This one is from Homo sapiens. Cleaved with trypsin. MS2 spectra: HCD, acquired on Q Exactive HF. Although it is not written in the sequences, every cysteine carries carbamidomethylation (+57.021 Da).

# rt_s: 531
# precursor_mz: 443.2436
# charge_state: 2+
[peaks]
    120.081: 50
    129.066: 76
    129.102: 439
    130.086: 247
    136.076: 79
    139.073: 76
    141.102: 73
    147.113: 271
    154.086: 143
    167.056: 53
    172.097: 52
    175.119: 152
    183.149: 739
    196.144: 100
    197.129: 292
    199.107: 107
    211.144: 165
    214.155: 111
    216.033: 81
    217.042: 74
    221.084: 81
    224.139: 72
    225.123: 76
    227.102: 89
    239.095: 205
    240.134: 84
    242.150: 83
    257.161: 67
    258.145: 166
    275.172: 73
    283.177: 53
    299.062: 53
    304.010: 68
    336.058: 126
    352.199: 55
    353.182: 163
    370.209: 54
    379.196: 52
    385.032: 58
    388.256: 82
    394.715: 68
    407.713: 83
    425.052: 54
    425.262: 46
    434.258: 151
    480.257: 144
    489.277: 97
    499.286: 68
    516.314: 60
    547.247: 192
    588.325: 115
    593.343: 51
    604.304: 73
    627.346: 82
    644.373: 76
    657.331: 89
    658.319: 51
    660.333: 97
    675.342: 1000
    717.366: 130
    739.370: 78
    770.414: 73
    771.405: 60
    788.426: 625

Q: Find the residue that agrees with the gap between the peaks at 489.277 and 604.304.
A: It works out to 115.027, which fits aspartate (D) (residue mass 115.027).

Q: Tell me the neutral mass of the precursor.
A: A neutral mass of 884.473 Da follows from (m/z − 1.00728) × 2.

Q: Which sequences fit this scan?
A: PLADRGEK
Confidence in the match: 99%

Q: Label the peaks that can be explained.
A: y1 = 147.11 | y4 = 489.28 | y5 = 604.30 | y6 = 675.34 | y7 = 788.43 | y7++ = 394.72 | b2 = 211.14 | b7 = 739.37 | y1-H2O = 129.10 | y1-NH3 = 130.09 | y2-H2O = 258.15 | y6-H2O = 657.33 | y6-NH3 = 658.32 | y7-H2O = 770.41 | y7-NH3 = 771.41 | b4-H2O = 379.20 | a2 = 183.15

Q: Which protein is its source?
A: Major vault protein (MVP, Q14764), residues 433 to 440.